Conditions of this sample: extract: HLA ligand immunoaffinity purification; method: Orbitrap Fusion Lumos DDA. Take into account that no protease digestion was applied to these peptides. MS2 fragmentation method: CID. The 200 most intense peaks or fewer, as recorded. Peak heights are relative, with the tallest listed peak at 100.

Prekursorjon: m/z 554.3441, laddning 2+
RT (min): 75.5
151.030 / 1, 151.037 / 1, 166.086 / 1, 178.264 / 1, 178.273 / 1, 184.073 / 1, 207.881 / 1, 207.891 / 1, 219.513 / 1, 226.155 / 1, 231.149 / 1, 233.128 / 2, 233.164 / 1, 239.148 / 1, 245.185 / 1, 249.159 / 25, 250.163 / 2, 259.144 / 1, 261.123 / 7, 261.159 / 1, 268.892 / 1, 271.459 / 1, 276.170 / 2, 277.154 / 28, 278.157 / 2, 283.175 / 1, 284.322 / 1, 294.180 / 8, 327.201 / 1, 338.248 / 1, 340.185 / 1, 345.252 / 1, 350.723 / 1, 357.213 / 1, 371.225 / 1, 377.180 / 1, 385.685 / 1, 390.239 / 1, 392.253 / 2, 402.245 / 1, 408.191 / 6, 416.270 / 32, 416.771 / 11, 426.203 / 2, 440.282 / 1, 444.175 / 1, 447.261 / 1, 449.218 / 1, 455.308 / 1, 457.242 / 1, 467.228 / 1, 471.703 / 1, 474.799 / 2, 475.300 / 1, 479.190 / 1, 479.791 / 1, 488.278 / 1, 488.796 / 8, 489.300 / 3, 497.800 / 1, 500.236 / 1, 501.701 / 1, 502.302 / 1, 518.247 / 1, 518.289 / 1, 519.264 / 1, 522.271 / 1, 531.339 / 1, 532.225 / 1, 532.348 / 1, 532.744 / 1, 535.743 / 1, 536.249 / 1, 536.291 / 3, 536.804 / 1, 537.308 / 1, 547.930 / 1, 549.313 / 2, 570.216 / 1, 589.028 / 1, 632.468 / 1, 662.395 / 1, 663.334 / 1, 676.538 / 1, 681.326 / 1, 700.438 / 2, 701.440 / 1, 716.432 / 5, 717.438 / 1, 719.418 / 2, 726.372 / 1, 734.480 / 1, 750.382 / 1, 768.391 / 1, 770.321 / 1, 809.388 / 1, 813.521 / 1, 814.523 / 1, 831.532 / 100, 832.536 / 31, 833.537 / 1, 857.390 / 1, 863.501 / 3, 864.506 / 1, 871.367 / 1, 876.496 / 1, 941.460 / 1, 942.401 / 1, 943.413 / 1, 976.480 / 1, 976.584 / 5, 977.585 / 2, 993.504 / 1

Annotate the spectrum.
ion	m/z
int(PK)	226.155
int(YP-CO)	233.128
int(LF-CO)	233.164
y2	245.185
a2	249.159
a2 iso1	250.163
b2-H2O	259.144
int(YP)	261.123
int(LF)	261.159
b2	277.154
b2 iso1	278.157
int(PKT)	327.201
y3	392.253
y7^2	416.270
y7^2 iso1	416.771
int(PKTL)	440.282
b8-H2O^2	479.791
b8^2	488.796
b8^2 iso1	489.300
y8^2	497.800
b4	502.302
int(PKTLFL)	700.438
int(PKTLFL) iso1	701.440
b6	716.432
b6 iso1	717.438
y6	734.480
y7-H2O	813.521
y7-H2O iso1	814.523
y7	831.532
y7 iso1	832.536
y7 iso2	833.537
b7	863.501
b7 iso1	864.506
b8	976.584
b8 iso1	977.585

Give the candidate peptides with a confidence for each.
LYPKTLFLL
Estimated probability: 0.99
Likely also present: LYLGLFNRL (2+, m/z 554.83): b3 390.239, y3 402.245, b4 447.261, y4 549.313, y5 662.395, y6 719.418